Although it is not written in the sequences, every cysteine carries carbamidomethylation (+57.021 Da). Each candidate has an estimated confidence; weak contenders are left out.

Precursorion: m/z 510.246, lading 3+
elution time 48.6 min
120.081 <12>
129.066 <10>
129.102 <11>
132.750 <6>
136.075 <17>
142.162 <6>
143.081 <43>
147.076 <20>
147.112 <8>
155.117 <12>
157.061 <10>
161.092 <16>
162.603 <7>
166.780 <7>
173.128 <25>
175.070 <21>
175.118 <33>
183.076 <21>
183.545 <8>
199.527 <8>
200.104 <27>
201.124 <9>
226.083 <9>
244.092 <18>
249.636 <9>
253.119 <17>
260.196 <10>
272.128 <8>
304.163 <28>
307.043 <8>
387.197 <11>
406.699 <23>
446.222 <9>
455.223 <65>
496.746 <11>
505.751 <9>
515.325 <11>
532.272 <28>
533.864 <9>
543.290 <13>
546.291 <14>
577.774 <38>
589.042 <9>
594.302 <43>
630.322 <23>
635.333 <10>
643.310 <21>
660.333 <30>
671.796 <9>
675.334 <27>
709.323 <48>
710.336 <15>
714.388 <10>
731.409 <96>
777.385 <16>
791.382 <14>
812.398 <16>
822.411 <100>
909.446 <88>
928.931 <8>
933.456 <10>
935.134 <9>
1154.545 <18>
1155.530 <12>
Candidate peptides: {"SSSLGSTPHEELER": 0.99}
Monoisotopic mass: 1527.7165 Da; Bond coverage: 9 of 13; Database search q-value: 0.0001
What each peak is: [(147.076, "a2"), (157.061, "b2-H2O"), (175.070, "b2"), (175.118, "y1"), (244.092, "b3-H2O"), (304.163, "y2"), (406.699, "y6²⁺"), (446.222, "y7-H2O²⁺"), (455.223, "y7²⁺"), (496.746, "y8-H2O²⁺"), (505.751, "y8²⁺"), (546.291, "y4"), (577.774, "y10²⁺"), (675.334, "y5"), (812.398, "y6"), (909.446, "y7"), (1154.545, "y10")]

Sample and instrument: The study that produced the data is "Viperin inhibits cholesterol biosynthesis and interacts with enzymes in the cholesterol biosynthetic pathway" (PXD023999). Sample species: Homo sapiens. Experimental condition: strain: HEK293T; material: cells; genotype: 3x-FLAG empty vector; treatment: anti-FLAG pull-down; extract: anti-FLAG immunoprecipitation. Protease for the digest: trypsin. Acquisition details: instrument Orbitrap Fusion, fragmentation HCD.